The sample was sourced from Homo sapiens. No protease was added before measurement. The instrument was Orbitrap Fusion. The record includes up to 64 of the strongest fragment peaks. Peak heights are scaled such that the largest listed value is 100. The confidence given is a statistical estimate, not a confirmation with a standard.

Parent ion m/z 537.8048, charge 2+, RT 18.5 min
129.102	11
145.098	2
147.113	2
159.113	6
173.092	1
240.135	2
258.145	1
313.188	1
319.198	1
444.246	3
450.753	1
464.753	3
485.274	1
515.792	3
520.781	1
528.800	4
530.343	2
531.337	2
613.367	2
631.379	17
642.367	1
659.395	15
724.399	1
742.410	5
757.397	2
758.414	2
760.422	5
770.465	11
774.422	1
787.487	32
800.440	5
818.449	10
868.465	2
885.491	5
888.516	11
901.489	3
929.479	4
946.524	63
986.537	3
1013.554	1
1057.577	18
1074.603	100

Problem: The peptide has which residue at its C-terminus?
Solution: The residue is lysine (K).

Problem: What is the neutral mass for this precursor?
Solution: In daltons, 1073.595, from (m/z − 1.00728) × 2.

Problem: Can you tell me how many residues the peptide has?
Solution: 9 amino acid residues.

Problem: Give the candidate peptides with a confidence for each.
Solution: ATDTRVRQK (0.99)

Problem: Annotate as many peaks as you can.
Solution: y1-H2O at 129.102, a2 at 145.098, y1 at 147.113, b2 at 173.092, y2-NH3 at 258.145, b8++ at 464.753, precursor-H2O++ at 528.800, y4 at 530.343, y6-NH3 at 770.465, y6 at 787.487, b7 at 800.440, y7-NH3 at 885.491, y8-NH3 at 986.537, precursor at 1074.603

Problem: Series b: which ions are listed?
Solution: b2, b7 and b8.

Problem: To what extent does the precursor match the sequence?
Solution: Theoretical m/z 537.8044; mass error +0.8 ppm.